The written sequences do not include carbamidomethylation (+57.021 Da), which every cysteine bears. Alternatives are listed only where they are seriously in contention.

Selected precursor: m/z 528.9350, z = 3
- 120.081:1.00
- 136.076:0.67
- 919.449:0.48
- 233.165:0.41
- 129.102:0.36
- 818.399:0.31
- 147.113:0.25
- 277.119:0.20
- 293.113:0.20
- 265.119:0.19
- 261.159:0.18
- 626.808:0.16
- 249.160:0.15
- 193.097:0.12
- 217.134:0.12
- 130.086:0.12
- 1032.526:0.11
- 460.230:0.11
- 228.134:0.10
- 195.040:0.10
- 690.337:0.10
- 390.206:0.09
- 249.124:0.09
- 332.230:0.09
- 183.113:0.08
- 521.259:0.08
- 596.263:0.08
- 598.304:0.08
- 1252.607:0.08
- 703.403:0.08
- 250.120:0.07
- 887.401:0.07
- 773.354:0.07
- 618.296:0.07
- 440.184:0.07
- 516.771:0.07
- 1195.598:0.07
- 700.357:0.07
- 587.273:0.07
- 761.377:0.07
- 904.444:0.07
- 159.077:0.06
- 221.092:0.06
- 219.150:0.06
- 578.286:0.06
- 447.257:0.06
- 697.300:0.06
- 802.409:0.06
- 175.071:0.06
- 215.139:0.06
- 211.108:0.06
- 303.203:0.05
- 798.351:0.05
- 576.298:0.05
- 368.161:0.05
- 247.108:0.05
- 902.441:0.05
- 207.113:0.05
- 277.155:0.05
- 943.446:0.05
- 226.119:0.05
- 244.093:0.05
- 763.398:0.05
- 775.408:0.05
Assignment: LFEYITGANEDGKK
Posterior probability: 0.99
PTMs: none
Chemical formula: C71H109N17O24
Share of listed intensity explained: 71%
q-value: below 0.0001
From protein: Heme-binding protein 1 (soul5, A0A8C4H5Q2)
Precursor neutral mass: 1583.783 Da
Residues whose order the peaks leave open: L1-F2, G12-K13
Peak identities: {"Imm-F": 120.081, "y1-H2O": 129.102, "y1-NH3": 130.086, "Imm-Y": 136.076, "y1": 147.113, "internal TG": 159.077, "internal IT": 215.139, "a2": 233.165, "internal NE": 244.093, "internal FE-CO": 249.124, "internal YI-CO": 249.160, "b2": 261.159, "internal EY-CO": 265.119, "internal FE": 277.119, "internal YI": 277.155, "internal EY": 293.113, "y3": 332.230, "b3": 390.206, "internal FEY": 440.184, "y4": 447.257, "y9²⁺": 460.230, "y10²⁺": 516.771, "y5": 576.298, "y11²⁺": 598.304, "y6": 690.337, "y7": 761.377, "y8": 818.399, "y9": 919.449, "y10": 1032.526, "y11": 1195.598}

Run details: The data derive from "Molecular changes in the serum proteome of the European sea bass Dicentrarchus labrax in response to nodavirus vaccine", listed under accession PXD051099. The sample was sourced from Dicentrarchus labrax. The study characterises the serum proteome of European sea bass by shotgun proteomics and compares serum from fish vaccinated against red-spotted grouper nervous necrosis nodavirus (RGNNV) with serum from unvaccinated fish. Sample details: material: blood serum. The digestion used trypsin. Instrument | Orbitrap Exploris 480.